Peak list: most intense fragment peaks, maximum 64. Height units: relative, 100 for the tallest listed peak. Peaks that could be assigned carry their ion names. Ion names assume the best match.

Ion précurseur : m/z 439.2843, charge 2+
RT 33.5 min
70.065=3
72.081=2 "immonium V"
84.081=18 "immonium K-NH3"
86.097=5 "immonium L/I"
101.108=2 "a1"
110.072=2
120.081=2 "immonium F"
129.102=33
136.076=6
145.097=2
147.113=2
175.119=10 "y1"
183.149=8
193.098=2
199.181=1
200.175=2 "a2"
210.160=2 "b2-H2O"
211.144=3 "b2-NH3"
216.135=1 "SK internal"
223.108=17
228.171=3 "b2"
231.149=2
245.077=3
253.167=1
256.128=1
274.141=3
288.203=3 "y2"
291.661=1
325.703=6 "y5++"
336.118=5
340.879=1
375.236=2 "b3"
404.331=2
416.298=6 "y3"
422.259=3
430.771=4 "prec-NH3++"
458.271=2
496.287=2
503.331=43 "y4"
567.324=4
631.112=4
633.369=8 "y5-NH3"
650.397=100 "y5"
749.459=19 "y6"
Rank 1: KVFSKLR 99%
Modifications: none
Molecular formula: C41H72N12O9
Theoretical neutral mass: 876.5545 Da
Error: -0.5 ppm
Intensity explained: 69%
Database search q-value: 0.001
Source protein: Fibromodulin (Fmod, P50608)
Location: 149-155
Organism: Mus musculus
Neutral mass: 876.554 Da
Residues the ladder does not order: none

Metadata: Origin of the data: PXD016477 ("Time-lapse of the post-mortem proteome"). The analysed material came from Mus musculus. The sample: strain: CBB6F1; material: mandible (dentary); genotype: wild type; treatment: post-mortem at 21 °C; time: 24 h post-mortem. The digest was prepared with trypsin. Acquired on Q Exactive.